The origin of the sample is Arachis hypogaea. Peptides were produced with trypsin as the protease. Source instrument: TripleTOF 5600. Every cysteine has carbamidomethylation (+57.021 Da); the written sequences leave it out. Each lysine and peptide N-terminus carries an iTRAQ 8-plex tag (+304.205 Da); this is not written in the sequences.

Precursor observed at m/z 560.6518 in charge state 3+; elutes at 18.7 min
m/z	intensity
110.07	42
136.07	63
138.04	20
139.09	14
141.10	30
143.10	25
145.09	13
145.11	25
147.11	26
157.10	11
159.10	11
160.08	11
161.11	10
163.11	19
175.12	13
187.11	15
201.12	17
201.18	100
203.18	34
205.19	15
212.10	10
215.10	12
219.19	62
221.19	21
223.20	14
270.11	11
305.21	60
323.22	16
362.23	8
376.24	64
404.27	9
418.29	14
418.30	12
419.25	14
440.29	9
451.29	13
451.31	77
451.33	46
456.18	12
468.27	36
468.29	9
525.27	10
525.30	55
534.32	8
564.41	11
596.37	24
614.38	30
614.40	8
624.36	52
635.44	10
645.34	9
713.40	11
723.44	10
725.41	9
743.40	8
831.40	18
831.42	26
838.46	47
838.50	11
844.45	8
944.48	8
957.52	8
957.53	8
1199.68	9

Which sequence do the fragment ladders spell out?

The uncharged mass of the precursor at m/z 560.6518 (3+) is 1678.934 Da.

For the y series, read from the C-terminus and start from water plus a proton (19.018):
y1 451.31: +432.29 = K(+304.21)
y2 614.38: +163.07 = Y
y3 743.40: +129.02 = E
Last y ion to whole peptide (MH+): 936.54 = residues not identified by this step

We read the b series from the N-terminus, starting from a proton (1.007):
b1 468.27: +467.26 = Y with the terminal +304.21
b2 525.30: +57.03 = G
b3 624.36: +99.06 = V
b4 723.44: +99.08 = V
b5 838.46: +115.02 = D

The complement of y 743.40 lies 99.09 from b 838.46: V

Answer: the peptide is YGVVDVEYK, with calculated mass 1678.939 Da.

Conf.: 99%
Assigned peaks: 451.31 y1 | 136.07 Imm-Y | 305.21 whole tag | 525.30 b2 | 624.36 b3 | 838.46 b5 | 468.27 b1 | 614.38 y2 | 596.37 a3 | 723.44 b4 | 440.29 a1 | 725.41 y3-H2O | 743.40 y3 | 957.52 y5